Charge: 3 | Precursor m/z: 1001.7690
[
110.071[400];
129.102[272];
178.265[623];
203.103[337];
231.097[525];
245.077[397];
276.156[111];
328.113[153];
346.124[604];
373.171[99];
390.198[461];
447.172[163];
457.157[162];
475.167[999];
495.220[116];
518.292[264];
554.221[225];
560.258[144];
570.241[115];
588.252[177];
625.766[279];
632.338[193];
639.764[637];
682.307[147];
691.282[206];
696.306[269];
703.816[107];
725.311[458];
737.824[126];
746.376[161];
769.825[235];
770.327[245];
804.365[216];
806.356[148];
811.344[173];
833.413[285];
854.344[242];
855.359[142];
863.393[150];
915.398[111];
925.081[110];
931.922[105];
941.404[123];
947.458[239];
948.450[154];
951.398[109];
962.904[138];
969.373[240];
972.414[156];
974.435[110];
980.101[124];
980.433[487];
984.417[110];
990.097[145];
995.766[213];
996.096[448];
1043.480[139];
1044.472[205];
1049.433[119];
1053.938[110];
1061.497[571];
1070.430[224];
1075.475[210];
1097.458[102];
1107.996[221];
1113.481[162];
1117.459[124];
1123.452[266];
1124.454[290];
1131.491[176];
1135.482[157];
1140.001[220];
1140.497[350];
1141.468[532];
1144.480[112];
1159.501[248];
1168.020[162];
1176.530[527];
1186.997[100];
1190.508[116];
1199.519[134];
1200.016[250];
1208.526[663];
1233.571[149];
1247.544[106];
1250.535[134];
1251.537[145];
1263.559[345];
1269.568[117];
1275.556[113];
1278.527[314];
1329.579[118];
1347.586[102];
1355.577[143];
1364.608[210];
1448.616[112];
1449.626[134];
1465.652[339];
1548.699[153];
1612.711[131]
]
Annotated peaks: 276.156 (y2), 390.198 (y3), 518.292 (y4), 632.338 (y5), 746.376 (y6), 833.413 (y7), 947.458 (y8), 1061.497 (y9), 1176.530 (y10), 1263.559 (y11), 1364.608 (y12), 1465.652 (y13), 863.393 (y15^2), 931.922 (y16^2), 1075.475 (y19^2), 1140.001 (y20^2), 1208.526 (y21^2), 1329.579 (y23^2), 231.097 (b2), 346.124 (b3), 475.167 (b4), 588.252 (b5), 725.311 (b6), 854.344 (b7), 969.373 (b8), 1070.430 (b9), 1141.468 (b10), 1278.527 (b11), 639.764 (b11^2), 696.306 (b12^2), 769.825 (b13^2), 129.102 (y1-H2O), 373.171 (y3-NH3), 1043.480 (y9-H2O), 1044.472 (y9-NH3), 1159.501 (y10-NH3), 1347.586 (y12-NH3), 1448.616 (y13-NH3), 1548.699 (y14-CH4SO), 1107.996 (y20-CH4SO^2), 1131.491 (y20-NH3^2), 1199.519 (y21-H2O^2), 1200.016 (y21-NH3^2), 328.113 (b3-H2O), 457.157 (b4-H2O), 570.241 (b5-H2O), 1123.452 (b10-H2O), 811.344 (b14-H2O^2), 962.904 (b17-H2O^2), 1355.577 (b24-H2O^2), 203.103 (a2), 447.172 (a4), 560.258 (a5), 1250.535 (a11), 980.433 (p-CH4SO^3), 995.766 (p-H2O^3), 996.096 (p-NH3^3), 245.077 (internal ED), 495.220 (internal DEIH), 110.071 (imm H), 770.327 (b13^2 M+1), 1124.454 (b10-H2O M+1), 1140.497 (y20^2 M+1), 1251.537 (a11 M+1), 1449.626 (y13-NH3 M+1)
Candidate: TEDEIHEDTAHLM(+15.99)TTSN(+0.98)NNSNNKNEK
How sure: 0.95
Modifications: oxidation on M13 and deamidation on N17 | Calculated mass: 3002.2796 Da | Matched intensity: 77% | Bonds covered: 23 of 25 | Protein match: Shugoshin (SGO1, Q08490) | Species: Saccharomyces cerevisiae | Neutral mass: 3002.285 Da

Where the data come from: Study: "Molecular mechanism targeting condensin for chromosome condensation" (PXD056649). The sample derives from Saccharomyces cerevisiae. Recorded for this sample: material: recombinant full-length Sgo1 with condensin holo-complex; treatment: BS3 crosslinking; extract: gel band, GluC then trypsin digest. Peptides were produced with trypsin as the protease. Spectra from Orbitrap Fusion Lumos.